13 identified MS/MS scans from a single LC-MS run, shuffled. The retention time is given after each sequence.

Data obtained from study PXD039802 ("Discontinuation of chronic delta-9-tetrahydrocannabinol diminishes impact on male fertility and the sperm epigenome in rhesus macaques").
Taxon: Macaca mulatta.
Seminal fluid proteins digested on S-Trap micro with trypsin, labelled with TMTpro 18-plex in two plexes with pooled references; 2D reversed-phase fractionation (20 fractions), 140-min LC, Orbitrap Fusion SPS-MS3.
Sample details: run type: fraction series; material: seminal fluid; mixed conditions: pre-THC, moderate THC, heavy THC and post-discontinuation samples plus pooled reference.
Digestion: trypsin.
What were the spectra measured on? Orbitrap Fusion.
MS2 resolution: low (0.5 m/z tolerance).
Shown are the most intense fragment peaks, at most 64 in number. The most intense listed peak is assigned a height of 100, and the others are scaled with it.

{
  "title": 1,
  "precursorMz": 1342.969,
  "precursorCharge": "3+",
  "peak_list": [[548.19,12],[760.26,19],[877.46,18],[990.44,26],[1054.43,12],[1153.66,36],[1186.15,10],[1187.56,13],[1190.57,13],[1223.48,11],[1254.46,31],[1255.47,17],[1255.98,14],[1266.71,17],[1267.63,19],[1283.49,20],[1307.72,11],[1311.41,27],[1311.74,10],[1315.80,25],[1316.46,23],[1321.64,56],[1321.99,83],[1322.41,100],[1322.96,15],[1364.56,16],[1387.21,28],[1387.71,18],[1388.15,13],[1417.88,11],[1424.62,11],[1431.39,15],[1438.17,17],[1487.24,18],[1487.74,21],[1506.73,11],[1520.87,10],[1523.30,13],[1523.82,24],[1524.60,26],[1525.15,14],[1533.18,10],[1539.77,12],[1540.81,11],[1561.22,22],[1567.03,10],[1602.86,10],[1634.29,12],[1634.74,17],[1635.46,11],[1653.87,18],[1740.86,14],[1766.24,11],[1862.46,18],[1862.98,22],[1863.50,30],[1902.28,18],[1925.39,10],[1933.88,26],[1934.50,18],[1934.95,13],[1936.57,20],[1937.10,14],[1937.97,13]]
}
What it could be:
#1 [TMTpro]-SEENILYLLC[Carbamidomethyl]NPWC[Carbamidomethyl]K[TMTpro]EDTVFM[Oxidation]PDEDER	near certain, 99%
Annotated peaks:
- y(4), 548.19
- y(6), 760.26
- y(8), 1054.43
- y(10), 1254.46
- y(16)(2+), 1187.56
- b(5), 877.46
- b(6), 990.44
- b(8), 1266.71
- b(10), 1539.77
- b(11), 1653.87
- b(13), 1937.10
- b(17)(2+), 1387.21
- b(19)(2+), 1487.74
- b(20)(2+), 1561.22
- b(21)(2+), 1634.74
- b(25)(2+), 1862.46
- b(7) or y(9), 1153.66
- y(10) iso1, 1255.47
- b(10) iso1, 1540.81
- b(13) iso1, 1937.97
Eluted at 117.0 min

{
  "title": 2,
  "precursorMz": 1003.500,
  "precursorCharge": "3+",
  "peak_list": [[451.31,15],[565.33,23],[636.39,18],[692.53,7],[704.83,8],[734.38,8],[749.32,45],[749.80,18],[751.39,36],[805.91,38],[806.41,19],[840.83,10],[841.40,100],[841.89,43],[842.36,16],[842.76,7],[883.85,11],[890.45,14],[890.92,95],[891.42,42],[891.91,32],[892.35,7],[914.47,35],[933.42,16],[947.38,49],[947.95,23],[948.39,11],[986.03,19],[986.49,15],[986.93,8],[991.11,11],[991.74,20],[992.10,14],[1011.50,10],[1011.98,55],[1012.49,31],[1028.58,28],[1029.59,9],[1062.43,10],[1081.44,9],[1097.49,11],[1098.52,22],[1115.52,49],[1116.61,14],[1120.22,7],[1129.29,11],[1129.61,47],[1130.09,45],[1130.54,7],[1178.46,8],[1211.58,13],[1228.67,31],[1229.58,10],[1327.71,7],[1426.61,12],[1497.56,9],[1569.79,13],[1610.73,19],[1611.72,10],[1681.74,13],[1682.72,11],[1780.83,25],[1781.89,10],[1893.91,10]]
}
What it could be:
#1 [TMTpro]-GNMYYENSYALAVLSNYDANK[TMTpro]	near certain, 99%
Annotated peaks:
- y(1), 451.31
- y(2), 565.33
- y(3), 636.39
- y(4), 751.39
- y(5), 914.47
- y(6), 1028.58
- y(7), 1115.52
- y(8), 1228.67
- y(9), 1327.71
- y(17)(2+), 1120.22
- b(5), 933.42
- b(6), 1062.43
- b(9), 1426.61
- b(10), 1497.56
- b(10)(2+), 749.32
- b(11), 1610.73
- b(11)(2+), 805.91
- b(12), 1681.74
- b(12)(2+), 841.40
- b(13), 1780.83
- b(13)(2+), 890.92
- b(14), 1893.91
- b(14)(2+), 947.38
- b(15)(2+), 991.11
- b(17)(2+), 1129.61
- y(4)-NH3, 734.38
- y(6)-NH3, 1011.50
- y(7)-H2O, 1097.49
- y(7)-NH3, 1098.52
- y(8)-NH3, 1211.58
- y(6) iso1, 1029.59
- y(7) iso1, 1116.61
- y(8) iso1, 1229.58
- b(11) iso1, 1611.72
- b(12) iso1, 1682.72
- b(13) iso1, 1781.89
Eluted at 105.6 min

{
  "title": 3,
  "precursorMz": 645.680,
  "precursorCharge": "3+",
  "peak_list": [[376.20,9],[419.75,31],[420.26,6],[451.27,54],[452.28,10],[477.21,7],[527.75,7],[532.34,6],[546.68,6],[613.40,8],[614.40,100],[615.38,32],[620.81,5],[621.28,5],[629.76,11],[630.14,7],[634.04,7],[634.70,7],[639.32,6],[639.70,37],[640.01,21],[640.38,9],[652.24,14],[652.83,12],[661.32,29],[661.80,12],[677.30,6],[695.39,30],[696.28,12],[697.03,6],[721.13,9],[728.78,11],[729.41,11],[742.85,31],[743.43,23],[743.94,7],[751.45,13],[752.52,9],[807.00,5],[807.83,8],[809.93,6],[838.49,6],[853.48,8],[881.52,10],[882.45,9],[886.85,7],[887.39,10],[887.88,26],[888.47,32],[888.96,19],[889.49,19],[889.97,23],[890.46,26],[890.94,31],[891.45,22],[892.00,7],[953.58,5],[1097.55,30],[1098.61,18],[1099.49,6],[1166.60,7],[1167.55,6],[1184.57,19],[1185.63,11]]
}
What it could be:
#1 [TMTpro]-NLYWTDSHYK[TMTpro]	near certain, 99%
Annotated peaks:
- y(1), 451.27
- y(2), 614.40
- y(3), 751.45
- y(3)(2+), 376.20
- y(4), 838.49
- y(4)(2+), 419.75
- y(5), 953.58
- y(5)(2+), 477.21
- y(6)(2+), 527.75
- y(7)(2+), 620.81
- b(2), 532.34
- b(3), 695.39
- b(4), 881.52
- b(6), 1097.55
- b(7), 1184.57
- b(8)(2+), 661.32
- b(9)(2+), 742.85
- b(3)-H2O, 677.30
- b(7)-H2O, 1166.60
- a(4), 853.48
- prec-H2O(3+), 639.70
- y(1) iso1, 452.28
- y(2) iso1, 615.38
- b(3) iso1, 696.28
- b(6) iso1, 1098.61
- b(7) iso1, 1185.63
Eluted at 63.8 min

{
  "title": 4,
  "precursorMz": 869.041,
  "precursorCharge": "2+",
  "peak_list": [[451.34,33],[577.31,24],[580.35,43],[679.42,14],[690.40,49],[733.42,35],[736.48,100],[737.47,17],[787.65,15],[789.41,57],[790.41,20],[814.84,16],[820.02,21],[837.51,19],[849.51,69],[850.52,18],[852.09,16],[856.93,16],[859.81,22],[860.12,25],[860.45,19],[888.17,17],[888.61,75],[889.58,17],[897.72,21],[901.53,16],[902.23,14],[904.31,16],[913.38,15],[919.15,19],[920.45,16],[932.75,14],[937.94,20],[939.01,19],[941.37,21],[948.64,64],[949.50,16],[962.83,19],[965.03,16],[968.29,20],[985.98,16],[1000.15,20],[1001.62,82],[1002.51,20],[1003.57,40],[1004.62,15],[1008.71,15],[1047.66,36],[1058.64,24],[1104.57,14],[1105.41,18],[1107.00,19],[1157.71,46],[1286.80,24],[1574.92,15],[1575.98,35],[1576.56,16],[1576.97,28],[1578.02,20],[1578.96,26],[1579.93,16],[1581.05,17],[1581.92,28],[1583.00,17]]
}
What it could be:
#1 [TMTpro]-GTNIVVLGVEK[TMTpro]	near certain, 99%
Annotated peaks:
- y(1), 451.34
- y(2), 580.35
- y(3), 679.42
- y(4), 736.48
- y(5), 849.51
- y(6), 948.64
- y(7), 1047.66
- b(3), 577.31
- b(4), 690.40
- b(5), 789.41
- b(6), 888.61
- b(7), 1001.62
- b(8), 1058.64
- b(9), 1157.71
- b(10), 1286.80
- prec-H2O(2+), 860.12
- y(4) iso1, 737.47
- b(5) iso1, 790.41
- y(5) iso1, 850.52
- b(6) iso1, 889.58
- y(6) iso1, 949.50
- b(7) iso1, 1002.51
Eluted at 80.5 min

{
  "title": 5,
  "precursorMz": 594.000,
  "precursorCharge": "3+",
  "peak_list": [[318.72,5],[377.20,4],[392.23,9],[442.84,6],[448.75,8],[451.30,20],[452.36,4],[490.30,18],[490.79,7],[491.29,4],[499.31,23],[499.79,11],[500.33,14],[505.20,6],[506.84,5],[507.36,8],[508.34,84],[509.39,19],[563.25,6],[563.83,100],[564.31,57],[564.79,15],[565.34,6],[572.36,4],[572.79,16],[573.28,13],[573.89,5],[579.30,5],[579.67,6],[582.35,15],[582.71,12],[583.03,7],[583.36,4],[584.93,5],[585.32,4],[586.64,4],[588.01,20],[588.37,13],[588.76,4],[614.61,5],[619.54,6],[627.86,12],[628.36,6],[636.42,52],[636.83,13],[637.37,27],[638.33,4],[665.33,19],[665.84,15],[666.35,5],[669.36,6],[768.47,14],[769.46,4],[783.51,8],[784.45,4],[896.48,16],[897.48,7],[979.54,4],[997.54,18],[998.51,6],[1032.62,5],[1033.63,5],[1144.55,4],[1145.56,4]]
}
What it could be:
#1 [TMTpro]-SNYVGATFQGK[TMTpro]	near certain, 99%
Annotated peaks:
- y(1), 451.30
- y(2), 508.34
- y(3), 636.42
- y(3)(2+), 318.72
- y(4), 783.51
- y(5)(2+), 442.84
- y(7)(2+), 506.84
- b(1), 392.23
- b(3), 669.36
- b(4), 768.47
- b(6), 896.48
- b(6)(2+), 448.75
- b(7), 997.54
- b(7)(2+), 499.31
- b(8), 1144.55
- b(8)(2+), 572.79
- b(9)(2+), 636.83
- b(10)(2+), 665.33
- b(7)-H2O, 979.54
- b(8)-H2O(2+), 563.83
- b(9)-H2O(2+), 627.86
- y(2)-H2O or b(7)-H2O(2+), 490.30
- prec-H2O(3+), 588.01
- y(1) iso1, 452.36
- y(2) iso1, 509.39
- b(4) iso1, 769.46
- y(4) iso1, 784.45
- b(6) iso1, 897.48
- b(7) iso1, 998.51
Eluted at 63.3 min

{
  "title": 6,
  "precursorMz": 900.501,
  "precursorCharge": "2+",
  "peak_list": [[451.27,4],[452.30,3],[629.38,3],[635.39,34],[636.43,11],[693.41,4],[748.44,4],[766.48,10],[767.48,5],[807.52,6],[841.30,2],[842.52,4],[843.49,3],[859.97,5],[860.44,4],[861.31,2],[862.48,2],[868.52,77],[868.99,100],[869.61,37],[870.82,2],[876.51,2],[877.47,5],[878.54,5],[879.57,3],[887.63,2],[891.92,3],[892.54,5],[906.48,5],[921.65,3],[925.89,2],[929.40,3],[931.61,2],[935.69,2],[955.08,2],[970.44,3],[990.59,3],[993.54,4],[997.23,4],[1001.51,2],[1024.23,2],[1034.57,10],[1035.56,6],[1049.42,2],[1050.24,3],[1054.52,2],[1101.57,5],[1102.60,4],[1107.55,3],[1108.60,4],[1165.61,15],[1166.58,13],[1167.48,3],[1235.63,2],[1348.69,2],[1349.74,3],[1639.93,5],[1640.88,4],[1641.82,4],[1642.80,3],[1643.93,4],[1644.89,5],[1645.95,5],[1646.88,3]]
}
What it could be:
#1 [TMTpro]-M[Oxidation]LQNVQMPSK[TMTpro]	near certain, 99%
Annotated peaks:
- y(1), 451.27
- y(3), 635.39
- y(4), 766.48
- y(6), 993.54
- y(7), 1107.55
- y(8), 1235.63
- y(9), 1348.69
- b(1), 452.30
- b(3), 693.41
- b(4), 807.52
- b(5), 906.48
- b(6), 1034.57
- b(7), 1165.61
- b(9), 1349.74
- y(4)-H2O, 748.44
- y(5)-H2O, 876.51
- y(5)-NH3, 877.47
- a(5), 878.54
- y(3) iso1, 636.43
- y(4) iso1, 767.48
- b(6) iso1, 1035.56
- b(7) iso1, 1166.58
Eluted at 63.7 min

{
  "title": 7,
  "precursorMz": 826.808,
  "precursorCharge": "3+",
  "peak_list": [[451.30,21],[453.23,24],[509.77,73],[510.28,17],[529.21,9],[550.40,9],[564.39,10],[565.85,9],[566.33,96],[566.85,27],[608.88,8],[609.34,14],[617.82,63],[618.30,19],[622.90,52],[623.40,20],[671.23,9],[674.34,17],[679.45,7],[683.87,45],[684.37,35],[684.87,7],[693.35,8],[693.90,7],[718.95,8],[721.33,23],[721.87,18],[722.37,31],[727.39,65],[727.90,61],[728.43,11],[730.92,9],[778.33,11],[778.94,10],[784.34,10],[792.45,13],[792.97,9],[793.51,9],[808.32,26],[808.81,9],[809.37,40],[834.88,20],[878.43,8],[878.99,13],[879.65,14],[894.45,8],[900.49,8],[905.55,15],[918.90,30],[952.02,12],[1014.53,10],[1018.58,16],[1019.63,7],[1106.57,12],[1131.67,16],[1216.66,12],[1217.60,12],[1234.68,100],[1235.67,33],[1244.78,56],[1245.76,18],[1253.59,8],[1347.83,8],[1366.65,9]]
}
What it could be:
#1 [TMTpro]-ELNMIILLPNENTDLK[TMTpro]	near certain, 99%
Annotated peaks:
- y(1), 451.30
- y(2), 564.39
- y(3), 679.45
- y(5), 894.45
- y(8), 1234.68
- y(8)(2+), 617.82
- y(9), 1347.83
- y(9)(2+), 674.34
- y(10)(2+), 730.92
- b(4), 792.45
- b(5), 905.55
- b(6), 1018.58
- b(7), 1131.67
- b(8), 1244.78
- b(8)(2+), 622.90
- b(11)(2+), 792.97
- b(13)(2+) or y(13)-H2O(2+), 900.49
- b(6) iso1, 1019.63
- y(8) iso1, 1235.67
- b(8) iso1, 1245.76
Eluted at 110.0 min

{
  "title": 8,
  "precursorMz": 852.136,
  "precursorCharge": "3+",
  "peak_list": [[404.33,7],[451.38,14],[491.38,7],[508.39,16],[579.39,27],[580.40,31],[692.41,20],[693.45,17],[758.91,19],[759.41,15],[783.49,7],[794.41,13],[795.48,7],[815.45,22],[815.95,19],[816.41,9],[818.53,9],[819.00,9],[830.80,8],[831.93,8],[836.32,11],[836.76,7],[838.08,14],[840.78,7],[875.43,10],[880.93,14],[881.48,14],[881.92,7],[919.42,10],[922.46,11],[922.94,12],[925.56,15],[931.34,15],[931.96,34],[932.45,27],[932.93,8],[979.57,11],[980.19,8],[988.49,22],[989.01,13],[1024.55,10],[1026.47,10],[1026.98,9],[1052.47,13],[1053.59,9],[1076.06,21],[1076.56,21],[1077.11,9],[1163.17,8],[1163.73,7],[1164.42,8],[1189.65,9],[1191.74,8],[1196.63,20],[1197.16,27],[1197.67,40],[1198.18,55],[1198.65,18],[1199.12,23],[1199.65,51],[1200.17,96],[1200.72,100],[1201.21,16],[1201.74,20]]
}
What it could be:
#1 [TMTpro]-K[TMTpro]EDEGWYLMTLEK[TMTpro]	near certain, 99%
Annotated peaks:
- y(1), 451.38
- y(2), 580.40
- y(4), 794.41
- y(5), 925.56
- b(3)(2+), 491.38
- b(7)(2+), 758.91
- b(8)(2+), 815.45
- b(9)(2+), 880.93
- b(10)(2+), 931.96
- b(11)(2+), 988.49
- b(12)(2+), 1052.47
- y(4) iso1, 795.48
Eluted at 91.6 min

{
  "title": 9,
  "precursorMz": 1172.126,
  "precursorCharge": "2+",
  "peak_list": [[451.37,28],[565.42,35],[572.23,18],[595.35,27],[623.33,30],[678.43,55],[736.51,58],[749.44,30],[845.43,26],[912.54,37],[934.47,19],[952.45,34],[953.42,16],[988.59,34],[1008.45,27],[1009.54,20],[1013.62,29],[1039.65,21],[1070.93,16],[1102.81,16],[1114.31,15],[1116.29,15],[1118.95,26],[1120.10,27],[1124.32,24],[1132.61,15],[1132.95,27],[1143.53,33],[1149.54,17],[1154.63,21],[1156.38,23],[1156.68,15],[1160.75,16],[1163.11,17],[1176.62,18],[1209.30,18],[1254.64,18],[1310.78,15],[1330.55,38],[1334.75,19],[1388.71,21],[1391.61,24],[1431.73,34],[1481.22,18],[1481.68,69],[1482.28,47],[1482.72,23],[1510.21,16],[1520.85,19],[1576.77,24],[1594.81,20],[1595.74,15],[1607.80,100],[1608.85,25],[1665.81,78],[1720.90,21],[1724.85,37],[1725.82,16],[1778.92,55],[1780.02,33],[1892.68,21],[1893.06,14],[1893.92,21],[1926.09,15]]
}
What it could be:
#1 [TMTpro]-NGFISESQYTYALNK[TMTpro]	near certain, 99%
Annotated peaks:
- y(1), 451.37
- y(2), 565.42
- y(3), 678.43
- y(4), 749.44
- y(5), 912.54
- y(6), 1013.62
- y(7), 1176.62
- y(9), 1391.61
- y(10), 1520.85
- y(11), 1607.80
- y(12), 1720.90
- b(3), 623.33
- b(4), 736.51
- b(6), 952.45
- b(7), 1039.65
- b(9), 1330.55
- b(10), 1431.73
- b(11), 1594.81
- b(12), 1665.81
- b(13), 1778.92
- b(14), 1893.06
- b(6)-H2O, 934.47
- b(8)-H2O, 1149.54
- b(11)-H2O, 1576.77
- a(3), 595.35
- prec-H2O(2+), 1163.11
- b(6) iso1, 953.42
- b(11) iso1, 1595.74
- y(11) iso1, 1608.85
- b(13) iso1, 1780.02
- b(14) iso1, 1893.92
Eluted at 85.1 min

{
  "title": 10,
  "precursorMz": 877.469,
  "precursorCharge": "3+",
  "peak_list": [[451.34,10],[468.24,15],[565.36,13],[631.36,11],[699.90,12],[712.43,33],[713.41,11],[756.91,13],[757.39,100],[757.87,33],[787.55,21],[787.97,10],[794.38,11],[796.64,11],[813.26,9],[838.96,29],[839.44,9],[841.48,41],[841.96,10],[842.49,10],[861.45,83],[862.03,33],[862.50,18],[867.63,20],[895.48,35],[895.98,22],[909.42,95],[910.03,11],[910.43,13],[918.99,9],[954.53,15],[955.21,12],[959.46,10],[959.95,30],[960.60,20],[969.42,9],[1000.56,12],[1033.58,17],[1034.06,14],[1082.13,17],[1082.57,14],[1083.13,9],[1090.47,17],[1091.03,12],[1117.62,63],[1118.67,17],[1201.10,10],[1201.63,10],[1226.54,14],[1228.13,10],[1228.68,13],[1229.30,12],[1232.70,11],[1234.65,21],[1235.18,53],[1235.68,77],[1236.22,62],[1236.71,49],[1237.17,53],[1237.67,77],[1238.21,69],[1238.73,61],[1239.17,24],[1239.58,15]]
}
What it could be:
#1 [TMTpro]-YYYDGK[TMTpro]DYIEFNK[TMTpro]	near certain, 99%
Annotated peaks:
- y(1), 451.34
- y(2), 565.36
- y(3), 712.43
- y(4), 841.48
- y(5), 954.53
- y(6), 1117.62
- y(7), 1232.70
- y(9)(2+), 861.45
- y(10)(2+), 918.99
- y(11)(2+), 1000.56
- b(1), 468.24
- b(2), 631.36
- b(3), 794.38
- b(4), 909.42
- b(6)(2+), 699.90
- b(7)(2+), 757.39
- b(8)(2+), 838.96
- b(9)(2+), 895.48
- b(10)(2+), 959.95
- b(11)(2+), 1033.58
- b(12)(2+), 1090.47
- y(3) iso1, 713.41
- y(6) iso1, 1118.67
Eluted at 82.9 min

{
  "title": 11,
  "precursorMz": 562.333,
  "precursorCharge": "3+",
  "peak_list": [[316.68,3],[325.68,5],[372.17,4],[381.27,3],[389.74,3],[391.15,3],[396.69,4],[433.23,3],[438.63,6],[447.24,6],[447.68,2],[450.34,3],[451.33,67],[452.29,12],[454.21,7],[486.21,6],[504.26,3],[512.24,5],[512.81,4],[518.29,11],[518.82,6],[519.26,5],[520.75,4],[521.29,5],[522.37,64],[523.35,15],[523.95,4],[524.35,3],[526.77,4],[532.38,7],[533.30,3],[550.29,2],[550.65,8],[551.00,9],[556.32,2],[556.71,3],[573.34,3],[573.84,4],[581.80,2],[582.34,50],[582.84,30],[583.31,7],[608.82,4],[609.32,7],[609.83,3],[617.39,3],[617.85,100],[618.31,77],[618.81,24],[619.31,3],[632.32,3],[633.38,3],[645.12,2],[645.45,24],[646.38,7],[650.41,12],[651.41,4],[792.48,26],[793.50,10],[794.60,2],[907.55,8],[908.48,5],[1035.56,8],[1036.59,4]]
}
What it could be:
#1 [TMTpro]-QVLFDQQAK[TMTpro]	near certain, 99%
Annotated peaks:
- y(1), 451.33
- y(2), 522.37
- y(3), 650.41
- y(4)(2+), 389.74
- y(5)(2+), 447.24
- y(6)(2+), 520.75
- b(2), 532.38
- b(3), 645.45
- b(4), 792.48
- b(5), 907.55
- b(6), 1035.56
- b(6)(2+), 518.29
- b(7)(2+), 582.34
- b(8)(2+), 617.85
- y(1) iso1, 452.29
- y(2) iso1, 523.35
- b(2) iso1, 533.30
- b(3) iso1, 646.38
- y(3) iso1, 651.41
- b(4) iso1, 793.50
- b(5) iso1, 908.48
- b(6) iso1, 1036.59
Eluted at 64.5 min

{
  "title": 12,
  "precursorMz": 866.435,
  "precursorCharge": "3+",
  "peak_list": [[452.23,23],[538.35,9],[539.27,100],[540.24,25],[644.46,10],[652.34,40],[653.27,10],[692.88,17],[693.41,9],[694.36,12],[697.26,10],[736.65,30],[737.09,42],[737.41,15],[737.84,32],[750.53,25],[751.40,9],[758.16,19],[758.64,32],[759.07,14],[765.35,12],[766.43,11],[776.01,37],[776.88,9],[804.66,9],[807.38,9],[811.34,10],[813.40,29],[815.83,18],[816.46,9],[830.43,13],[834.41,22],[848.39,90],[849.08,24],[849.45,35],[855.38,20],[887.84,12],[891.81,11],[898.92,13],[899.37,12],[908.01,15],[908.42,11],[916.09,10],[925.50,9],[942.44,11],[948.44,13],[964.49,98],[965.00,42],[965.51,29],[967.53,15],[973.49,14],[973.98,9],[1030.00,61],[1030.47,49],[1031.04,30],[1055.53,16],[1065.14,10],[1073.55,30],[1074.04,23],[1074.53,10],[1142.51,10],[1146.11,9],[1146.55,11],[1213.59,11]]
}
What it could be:
#1 [TMTpro]-VFDFELSNQDMTTLLSYNR	near certain, 99%
Annotated peaks:
- y(3), 452.23
- y(4), 539.27
- y(5), 652.34
- y(6), 765.35
- y(8), 967.53
- y(10), 1213.59
- b(4), 813.40
- b(5), 942.44
- b(6), 1055.53
- b(7), 1142.51
- b(9)(2+), 692.88
- b(10)(2+), 750.53
- b(11)(2+), 815.83
- b(14)(2+), 973.49
- b(15)(2+), 1030.00
- b(16)(2+), 1073.55
- b(14)-H2O(2+), 964.49
- y(4) iso1, 540.24
- y(5) iso1, 653.27
Eluted at 119.7 min

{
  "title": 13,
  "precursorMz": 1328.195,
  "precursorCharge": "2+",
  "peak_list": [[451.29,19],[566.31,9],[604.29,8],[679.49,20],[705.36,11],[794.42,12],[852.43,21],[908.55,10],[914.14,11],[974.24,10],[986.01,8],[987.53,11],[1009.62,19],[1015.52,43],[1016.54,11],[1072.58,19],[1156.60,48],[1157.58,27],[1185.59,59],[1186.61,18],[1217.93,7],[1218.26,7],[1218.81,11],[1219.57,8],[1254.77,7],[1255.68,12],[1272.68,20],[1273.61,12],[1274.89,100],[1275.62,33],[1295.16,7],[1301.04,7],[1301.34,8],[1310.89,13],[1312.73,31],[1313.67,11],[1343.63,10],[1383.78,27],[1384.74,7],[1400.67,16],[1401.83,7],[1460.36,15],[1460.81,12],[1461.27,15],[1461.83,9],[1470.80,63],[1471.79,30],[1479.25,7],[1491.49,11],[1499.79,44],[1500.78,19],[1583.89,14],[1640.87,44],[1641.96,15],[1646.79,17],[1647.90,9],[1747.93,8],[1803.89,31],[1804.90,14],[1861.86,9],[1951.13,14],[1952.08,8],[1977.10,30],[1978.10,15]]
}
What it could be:
#1 [TMTpro]-ANNTFYGLSAGVFTNDIDK[TMTpro]	near certain, 99%
Annotated peaks:
- y(1), 451.29
- y(2), 566.31
- y(3), 679.49
- y(4), 794.42
- y(5), 908.55
- y(6), 1009.62
- y(7), 1156.60
- y(8), 1255.68
- y(9), 1312.73
- y(10), 1383.78
- y(11), 1470.80
- y(12), 1583.89
- y(13), 1640.87
- y(14), 1803.89
- y(15), 1951.13
- b(3), 604.29
- b(4), 705.36
- b(5), 852.43
- b(6), 1015.52
- b(7), 1072.58
- b(8), 1185.59
- b(9), 1272.68
- b(10), 1343.63
- b(11), 1400.67
- b(12), 1499.79
- b(13), 1646.79
- b(14), 1747.93
- b(15), 1861.86
- b(16), 1977.10
- b(9)-H2O, 1254.77
- a(6), 987.53
- b(6) iso1, 1016.54
- y(7) iso1, 1157.58
- b(8) iso1, 1186.61
- b(9) iso1, 1273.61
- y(9) iso1, 1313.67
- y(10) iso1, 1384.74
- b(11) iso1, 1401.83
- y(11) iso1, 1471.79
- b(12) iso1, 1500.78
- y(13) iso1, 1641.96
- b(13) iso1, 1647.90
- y(14) iso1, 1804.90
- y(15) iso1, 1952.08
- b(16) iso1, 1978.10
Eluted at 101.7 min